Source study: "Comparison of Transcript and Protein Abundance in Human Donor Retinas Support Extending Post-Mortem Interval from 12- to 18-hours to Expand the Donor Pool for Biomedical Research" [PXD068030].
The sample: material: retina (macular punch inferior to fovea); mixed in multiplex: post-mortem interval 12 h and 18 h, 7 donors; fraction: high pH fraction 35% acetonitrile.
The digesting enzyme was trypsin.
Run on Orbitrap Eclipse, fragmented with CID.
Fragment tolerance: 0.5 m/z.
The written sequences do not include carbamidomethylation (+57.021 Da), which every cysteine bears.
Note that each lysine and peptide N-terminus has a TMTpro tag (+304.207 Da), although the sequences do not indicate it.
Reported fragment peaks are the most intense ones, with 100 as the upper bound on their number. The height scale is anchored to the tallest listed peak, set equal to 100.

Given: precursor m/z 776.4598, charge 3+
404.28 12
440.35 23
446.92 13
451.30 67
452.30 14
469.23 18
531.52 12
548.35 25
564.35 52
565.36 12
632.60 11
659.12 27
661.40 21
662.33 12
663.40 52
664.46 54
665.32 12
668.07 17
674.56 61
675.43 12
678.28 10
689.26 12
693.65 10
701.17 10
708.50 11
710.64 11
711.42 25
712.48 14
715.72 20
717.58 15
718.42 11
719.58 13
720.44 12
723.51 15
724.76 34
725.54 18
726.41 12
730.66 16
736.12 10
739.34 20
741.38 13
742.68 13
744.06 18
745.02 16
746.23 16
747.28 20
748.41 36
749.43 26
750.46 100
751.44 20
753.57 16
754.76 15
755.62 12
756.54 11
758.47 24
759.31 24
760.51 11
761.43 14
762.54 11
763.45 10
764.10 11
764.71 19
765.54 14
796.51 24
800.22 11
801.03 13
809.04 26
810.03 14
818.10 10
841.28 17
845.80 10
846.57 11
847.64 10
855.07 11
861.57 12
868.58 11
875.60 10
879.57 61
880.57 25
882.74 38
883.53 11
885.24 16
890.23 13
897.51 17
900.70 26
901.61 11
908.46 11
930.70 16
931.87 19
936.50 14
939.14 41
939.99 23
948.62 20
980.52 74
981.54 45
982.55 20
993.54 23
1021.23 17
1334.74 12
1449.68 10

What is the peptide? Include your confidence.
VQFTSLPGSLNPAFLK [99%]

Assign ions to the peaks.
404.28 (b(1)+), 451.30 (y(1)+), 452.30 (y(1)+ isotope), 564.35 (y(2)+), 565.36 (y(2)+ isotope), 661.40 (b(3)-H2O+), 668.07 (b(10)++), 674.56 (y(10)++), 711.42 (y(3)+), 712.48 (y(3)+ isotope), 724.76 (b(11)++), 809.04 (b(13)++), 879.57 (y(5)+), 880.57 (y(5)+ isotope), 882.74 (b(14)++), 939.14 (b(15)++), 980.52 (b(6)+), 981.54 (b(6)+ isotope), 993.54 (y(6)+), 1334.74 (b(10)+)

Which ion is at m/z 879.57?
m/z 879.57 is assigned as y(5)+, that is, the last 5 residues (PAFLK), charge 1+.

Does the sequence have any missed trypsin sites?
None were missed.

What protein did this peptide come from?
Ubinuclein-1 (UBN1, Q9NPG3), residues 7 to 22.

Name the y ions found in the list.
y1, y2, y3, y5, y6 and y10.